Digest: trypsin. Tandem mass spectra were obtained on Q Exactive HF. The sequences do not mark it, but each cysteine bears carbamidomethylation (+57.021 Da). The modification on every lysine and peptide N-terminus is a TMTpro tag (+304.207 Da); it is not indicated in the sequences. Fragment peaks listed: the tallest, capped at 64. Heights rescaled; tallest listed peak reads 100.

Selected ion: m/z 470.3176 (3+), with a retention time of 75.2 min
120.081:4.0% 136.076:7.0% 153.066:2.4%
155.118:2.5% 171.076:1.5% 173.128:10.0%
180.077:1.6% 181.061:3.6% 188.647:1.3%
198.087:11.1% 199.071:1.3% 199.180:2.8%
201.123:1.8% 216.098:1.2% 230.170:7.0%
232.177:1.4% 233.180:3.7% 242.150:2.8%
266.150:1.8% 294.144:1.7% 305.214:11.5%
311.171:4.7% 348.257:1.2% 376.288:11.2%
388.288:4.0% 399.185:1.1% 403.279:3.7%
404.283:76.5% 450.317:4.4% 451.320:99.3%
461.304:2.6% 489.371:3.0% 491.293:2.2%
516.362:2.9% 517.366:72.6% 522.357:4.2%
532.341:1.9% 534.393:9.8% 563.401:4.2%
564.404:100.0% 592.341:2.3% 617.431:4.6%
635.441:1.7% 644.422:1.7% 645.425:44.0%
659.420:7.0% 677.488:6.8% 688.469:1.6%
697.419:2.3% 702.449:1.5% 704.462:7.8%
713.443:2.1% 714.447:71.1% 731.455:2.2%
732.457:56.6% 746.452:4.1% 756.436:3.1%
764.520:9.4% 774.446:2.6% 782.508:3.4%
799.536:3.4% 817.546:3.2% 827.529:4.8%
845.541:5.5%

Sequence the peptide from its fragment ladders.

Neutral precursor mass: 1407.931 Da, from m/z 470.3176 at charge 3+.

y ladder as read from the C-terminus, with water plus a proton (19.018) as the base:
y1 451.320: +432.302 = K(+304.21)
y2 564.404: +113.084 = L/I
y3 677.488: +113.084 = L/I
y4 764.520: +87.032 = S
Delta (MH+ - last y): 644.42 = an open gap

b series, read from the N-terminus, beginning at a proton (1.007):
b1 404.283: +403.276 = V with the terminal +304.21
b2 517.366: +113.083 = L/I
b3 645.425: +128.059 = Q
b4 732.457: +87.032 = S
b5 845.541: +113.084 = L/I
Last b ion to MH+ minus water: 545.39 = a gap that may be K(+304.21) + L/I (this step gives no order)

It matches VLQSIIK, which is 1407.931 Da by calculation. The ladders do not distinguish L from I.

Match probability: 0.90
Could also be: VLQSLLK 0.05
Marked peaks (best match): 451.320 (y1+) | 564.404 (y2+) | 677.488 (y3+) | 764.520 (y4+) | 404.283 (b1+) | 517.366 (b2+) | 645.425 (b3+) | 732.457 (b4+) | 845.541 (b5+) | 714.447 (b4-H2O+) | 827.529 (b5-H2O+) | 376.288 (a1+) | 489.371 (a2+) | 617.431 (a3+) | 704.462 (a4+) | 817.546 (a5+) | 173.128 (int(SI-CO)) | 198.087 (int(QS-H2O)) | 201.123 (int(SI)) | 216.098 (int(QS)) | 242.150 (int(LQ)) | 305.214 (whole tag)